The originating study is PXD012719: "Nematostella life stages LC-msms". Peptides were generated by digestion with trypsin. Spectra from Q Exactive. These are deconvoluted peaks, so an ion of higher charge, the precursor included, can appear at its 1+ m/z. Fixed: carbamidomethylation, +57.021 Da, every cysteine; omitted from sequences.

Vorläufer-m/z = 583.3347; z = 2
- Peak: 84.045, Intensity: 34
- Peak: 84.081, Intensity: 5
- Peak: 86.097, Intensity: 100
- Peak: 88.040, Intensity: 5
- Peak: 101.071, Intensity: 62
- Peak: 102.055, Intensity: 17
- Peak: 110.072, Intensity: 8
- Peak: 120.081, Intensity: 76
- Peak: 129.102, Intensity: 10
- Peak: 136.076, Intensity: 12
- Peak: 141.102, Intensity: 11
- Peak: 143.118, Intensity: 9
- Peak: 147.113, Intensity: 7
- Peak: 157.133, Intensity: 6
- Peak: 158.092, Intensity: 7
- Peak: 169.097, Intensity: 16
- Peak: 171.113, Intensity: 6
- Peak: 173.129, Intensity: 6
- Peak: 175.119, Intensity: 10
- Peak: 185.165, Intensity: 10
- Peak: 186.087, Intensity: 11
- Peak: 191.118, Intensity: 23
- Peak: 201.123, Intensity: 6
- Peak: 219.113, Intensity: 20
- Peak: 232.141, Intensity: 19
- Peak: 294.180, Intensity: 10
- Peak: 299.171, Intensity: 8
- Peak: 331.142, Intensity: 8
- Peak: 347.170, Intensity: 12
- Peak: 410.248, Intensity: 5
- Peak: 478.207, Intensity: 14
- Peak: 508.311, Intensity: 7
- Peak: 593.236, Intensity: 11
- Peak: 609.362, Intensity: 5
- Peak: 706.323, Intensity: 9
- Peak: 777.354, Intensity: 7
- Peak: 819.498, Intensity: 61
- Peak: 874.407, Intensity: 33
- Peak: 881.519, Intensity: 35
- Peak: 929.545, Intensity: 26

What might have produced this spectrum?
FAQPLTTLFK, near certain, 99%

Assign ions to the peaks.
{"immonium L/I": 86.097, "immonium F": 120.081, "immonium Q": 101.071, "y7": 819.498, "immonium Q-17": 84.045, "y8-18": 929.545, "a2": 191.118, "b2": 219.113, "b3": 347.170, "y2": 294.180, "y1-18": 129.102, "y1": 147.113, "y4": 508.311, "y5": 609.362, "y7^2": 410.248, "immonium K-17": 84.081}

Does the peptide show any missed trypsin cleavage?
The peptide contains none.

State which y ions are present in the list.
y1, y2, y4, y5 and y7.